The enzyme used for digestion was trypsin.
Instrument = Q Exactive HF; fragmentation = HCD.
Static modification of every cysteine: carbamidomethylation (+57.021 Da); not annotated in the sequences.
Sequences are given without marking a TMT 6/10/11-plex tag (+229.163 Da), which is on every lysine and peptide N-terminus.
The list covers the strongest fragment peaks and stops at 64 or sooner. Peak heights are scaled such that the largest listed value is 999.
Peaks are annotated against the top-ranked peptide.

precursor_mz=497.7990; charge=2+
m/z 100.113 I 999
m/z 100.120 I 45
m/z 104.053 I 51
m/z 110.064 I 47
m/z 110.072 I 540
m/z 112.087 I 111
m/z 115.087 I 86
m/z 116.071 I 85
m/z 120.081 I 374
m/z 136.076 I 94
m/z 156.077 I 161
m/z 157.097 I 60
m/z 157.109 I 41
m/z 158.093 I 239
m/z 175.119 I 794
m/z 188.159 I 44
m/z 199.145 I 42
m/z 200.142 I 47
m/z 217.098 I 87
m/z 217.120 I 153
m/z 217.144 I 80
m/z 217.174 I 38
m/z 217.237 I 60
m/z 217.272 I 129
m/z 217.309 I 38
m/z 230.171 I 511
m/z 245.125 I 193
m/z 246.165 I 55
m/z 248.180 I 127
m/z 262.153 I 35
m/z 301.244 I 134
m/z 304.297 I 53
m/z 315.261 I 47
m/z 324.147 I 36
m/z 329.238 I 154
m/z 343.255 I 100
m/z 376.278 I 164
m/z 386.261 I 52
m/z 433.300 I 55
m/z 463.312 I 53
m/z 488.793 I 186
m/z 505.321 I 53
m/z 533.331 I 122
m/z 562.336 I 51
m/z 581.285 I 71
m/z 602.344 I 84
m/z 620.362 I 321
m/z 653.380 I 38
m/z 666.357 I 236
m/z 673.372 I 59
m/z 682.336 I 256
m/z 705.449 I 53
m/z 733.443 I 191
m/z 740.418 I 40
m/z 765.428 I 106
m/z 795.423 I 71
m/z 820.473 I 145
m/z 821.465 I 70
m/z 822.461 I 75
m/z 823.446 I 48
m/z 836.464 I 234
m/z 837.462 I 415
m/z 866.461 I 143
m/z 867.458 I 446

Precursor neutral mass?
993.583 Da, from (m/z − 1.00728) × 2.

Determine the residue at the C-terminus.
R, that is, arginine.

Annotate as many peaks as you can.
175.119 y1 | 230.171 intact tag | 120.081 imm(F) | 620.362 b4 | 158.093 y1-NH3 | 666.357 y6 | 245.125 y2-NH3 | 733.443 b5 | 488.793 p-H2O(2+) | 329.238 b1 | 820.473 b6 | 301.244 a1 | 533.331 b3 | 112.087 imm(R-NH3) | 602.344 b4-H2O | 705.449 a5 | 386.261 b2 | 157.109 y1-H2O | 262.153 y2

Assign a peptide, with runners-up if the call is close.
{"VGFSLSR": "probable"}

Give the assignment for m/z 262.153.
Peak at m/z 262.153, assigned y2: the last 2 residues (SR), charge 1+.

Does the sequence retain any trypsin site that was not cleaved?
Count: 0.

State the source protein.
Protein GPR108 (Gpr108, Q6P6V6), residues 83 to 89.

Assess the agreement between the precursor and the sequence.
Theoretical m/z 497.7978; mass error +2.4 ppm.